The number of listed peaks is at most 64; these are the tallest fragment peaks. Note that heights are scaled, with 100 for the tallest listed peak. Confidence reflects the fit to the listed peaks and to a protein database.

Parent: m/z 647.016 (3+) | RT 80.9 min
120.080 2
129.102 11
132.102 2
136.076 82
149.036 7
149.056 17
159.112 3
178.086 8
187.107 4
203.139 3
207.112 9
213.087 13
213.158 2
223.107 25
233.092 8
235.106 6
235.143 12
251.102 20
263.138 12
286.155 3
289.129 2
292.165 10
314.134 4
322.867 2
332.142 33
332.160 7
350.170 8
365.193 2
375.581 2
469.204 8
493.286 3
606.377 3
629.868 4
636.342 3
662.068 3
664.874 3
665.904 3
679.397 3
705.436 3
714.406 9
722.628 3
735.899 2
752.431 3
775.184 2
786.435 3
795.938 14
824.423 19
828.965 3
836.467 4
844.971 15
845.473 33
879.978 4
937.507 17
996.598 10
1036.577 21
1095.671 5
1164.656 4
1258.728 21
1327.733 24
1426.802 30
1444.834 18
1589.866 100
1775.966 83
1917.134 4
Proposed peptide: YSVYVYKVLKQVHPDT 99%
Modifications: none
Molecular formula: C92H139N21O25
Matched intensity: 74%
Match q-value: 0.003
Order not shown by the fragments: Y6-K7, K10-V12, P14-T16
Fragment assignments: 1589.87 [y13+], 1775.97 [y15+], 136.08 [Imm-Y], 332.14 [y3+], 1426.80 [y12+], 223.11 [a2+], 1327.73 [y11+], 1036.58 [y9+], 251.10 [b2+], 824.42 [y7+], 937.51 [y8+], 844.97 [y14++], 795.94 [b13-NH3++], 213.09 [int. PD], 235.14 [int. VY-CO], 263.14 [int. VY], 292.17 [int. YK], 350.17 [b3+], 469.20 [y4+], 233.09 [b2-H2O+], 332.16 [b3-H2O+], 235.11 [y4++], 314.13 [y3-H2O+], 879.98 [y15-NH3++], 187.11 [int. SV], 159.11 [int. SV-CO], 786.44 [y13-H2O++], 493.29 [int. KQVH], 365.19 [int. QVH], 213.16 [int. VL]

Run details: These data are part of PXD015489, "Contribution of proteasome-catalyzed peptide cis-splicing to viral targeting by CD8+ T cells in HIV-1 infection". Sample origin: Homo sapiens. The sample: strain: CD4.221 HLA-C*03:03 transfectant; material: B cell line cells; treatment: HIV-1 NL4-3 infection; extract: HLA class I-bound peptides (W6/32 immunoprecipitation). There was no protease digestion in this experiment. Recorded on Orbitrap Fusion Lumos.